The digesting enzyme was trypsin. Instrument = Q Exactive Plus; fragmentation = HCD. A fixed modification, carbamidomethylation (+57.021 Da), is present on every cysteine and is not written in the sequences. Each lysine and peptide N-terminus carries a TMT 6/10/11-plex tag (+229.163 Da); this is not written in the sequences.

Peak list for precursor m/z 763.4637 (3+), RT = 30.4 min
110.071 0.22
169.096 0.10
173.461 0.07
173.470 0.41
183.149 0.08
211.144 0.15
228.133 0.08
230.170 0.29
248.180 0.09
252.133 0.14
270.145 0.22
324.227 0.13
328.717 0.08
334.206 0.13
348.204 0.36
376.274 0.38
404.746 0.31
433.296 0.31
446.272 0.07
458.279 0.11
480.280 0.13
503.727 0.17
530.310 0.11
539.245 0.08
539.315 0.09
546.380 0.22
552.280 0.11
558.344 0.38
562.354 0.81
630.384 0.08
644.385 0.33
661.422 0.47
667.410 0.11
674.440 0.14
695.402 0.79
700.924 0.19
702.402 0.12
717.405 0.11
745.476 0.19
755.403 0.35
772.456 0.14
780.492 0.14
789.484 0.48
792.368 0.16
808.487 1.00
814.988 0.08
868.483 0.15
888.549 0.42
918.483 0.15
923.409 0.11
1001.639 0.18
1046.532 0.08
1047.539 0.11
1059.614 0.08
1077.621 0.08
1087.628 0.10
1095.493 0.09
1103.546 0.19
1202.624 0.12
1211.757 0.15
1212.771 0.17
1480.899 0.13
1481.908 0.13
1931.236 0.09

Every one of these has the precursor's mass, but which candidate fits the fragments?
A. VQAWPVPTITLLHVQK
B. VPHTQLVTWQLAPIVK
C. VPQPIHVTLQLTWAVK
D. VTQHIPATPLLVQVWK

Answer: D
Matched b and y ions: 1 for A, 1 for B, 2 for C and 17 for D.

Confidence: 0.99
Interpreted peaks: b5 (808.49) | y2 (562.35) | b4 (695.40) | y4 (789.48) | y3 (661.42) | y5 (888.55) | b3 (558.34) | y1 (376.27) | b4²⁺ (348.20) | b10²⁺ (644.39) | b5²⁺ (404.75) | tag ion (230.17) | H immonium (110.07) | internal-PAT (270.15) | b11²⁺ (700.92) | y6 (1001.64) | y8 isotope (1212.77) | internal-IP (211.14) | y8 (1211.76) | y4-NH3 (772.46) | internal-PAT-H2O (252.13) | a5 (780.49) | internal-PLL (324.23) | b12-H2O (1481.91) | y11 (1480.90) | b7-NH3²⁺ (480.28) | b8-H2O²⁺ (530.31) | a4 (667.41) | internal-PA (169.10) | b8²⁺ (539.32) | b8-H2O (1059.61) | internal-VQ (228.13) | internal-IP-CO (183.15) | b8 (1077.62)